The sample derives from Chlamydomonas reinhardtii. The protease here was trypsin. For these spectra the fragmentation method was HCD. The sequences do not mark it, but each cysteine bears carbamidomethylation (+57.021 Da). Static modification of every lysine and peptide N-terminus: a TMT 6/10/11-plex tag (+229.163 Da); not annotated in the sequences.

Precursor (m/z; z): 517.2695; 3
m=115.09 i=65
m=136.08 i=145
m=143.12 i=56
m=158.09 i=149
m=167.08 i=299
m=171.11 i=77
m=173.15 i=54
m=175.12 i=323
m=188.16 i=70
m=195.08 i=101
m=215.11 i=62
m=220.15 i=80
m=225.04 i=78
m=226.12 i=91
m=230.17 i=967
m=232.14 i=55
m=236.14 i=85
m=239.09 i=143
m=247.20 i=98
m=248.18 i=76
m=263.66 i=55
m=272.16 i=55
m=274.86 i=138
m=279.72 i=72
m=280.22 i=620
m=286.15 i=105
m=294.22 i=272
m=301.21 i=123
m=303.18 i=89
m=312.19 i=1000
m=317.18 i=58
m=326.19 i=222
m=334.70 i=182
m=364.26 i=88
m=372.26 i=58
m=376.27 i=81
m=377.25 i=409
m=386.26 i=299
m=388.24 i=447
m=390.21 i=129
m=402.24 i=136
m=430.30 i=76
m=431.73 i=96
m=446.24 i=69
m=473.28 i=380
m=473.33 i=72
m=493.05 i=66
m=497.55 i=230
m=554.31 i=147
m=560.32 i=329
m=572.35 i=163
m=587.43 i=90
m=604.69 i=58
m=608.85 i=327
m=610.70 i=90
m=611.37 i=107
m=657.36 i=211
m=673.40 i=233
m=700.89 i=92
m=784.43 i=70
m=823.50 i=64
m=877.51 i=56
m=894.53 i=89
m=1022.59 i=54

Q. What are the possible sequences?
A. ASPS[Phospho]PQTVAVAGR [99%]

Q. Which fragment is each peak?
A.
  158.09 y1-NH3
  175.12 y1
  215.11 y2-NH3
  230.17 whole tag
  232.14 y2
  272.16 int TVA
  286.15 y3-NH3
  301.21 b1
  303.18 y3
  388.24 b2
  402.24 y4
  473.28 y5
  554.31 b4-H3PO4
  572.35 y6
  673.40 y7
  784.43 y8-NH3

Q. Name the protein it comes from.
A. Uncharacterized protein (CHLRE_11g479550v5, A0A2K3D8K9), residues 637 to 649.

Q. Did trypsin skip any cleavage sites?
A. The peptide contains none.

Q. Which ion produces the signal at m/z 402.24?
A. At m/z 402.24 the ion is y4, which denotes the last 4 residues (VAGR), charge 1+.

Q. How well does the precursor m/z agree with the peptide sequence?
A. From the calculated m/z, 517.2694, an error of +0.2 ppm follows.